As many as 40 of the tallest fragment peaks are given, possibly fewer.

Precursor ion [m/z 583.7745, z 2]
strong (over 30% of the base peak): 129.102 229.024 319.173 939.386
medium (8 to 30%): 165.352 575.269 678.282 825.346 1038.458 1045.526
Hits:
  KVNFEDDSRG: confident, 99%
Modifications: none | Elemental formula: C48H75N15O19 | Matched intensity: 48% | Protein's organism: Homo sapiens | Observed mass: 1165.534 Da | Order not fixed by the main ion series: E5-D7, S8-G10
Ions assigned: 319.173: y3; 678.282: y6; 825.346: y7; 939.386: y8; 1038.458: y9; 575.269: precursor-NH3²⁺

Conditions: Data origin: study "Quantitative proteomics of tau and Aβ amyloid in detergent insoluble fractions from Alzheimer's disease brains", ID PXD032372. Species of origin: Homo sapiens. Proteins were proteolysed with Lys-N. The peptide ions were fragmented by HCD; the mass spectrometer was Orbitrap Eclipse.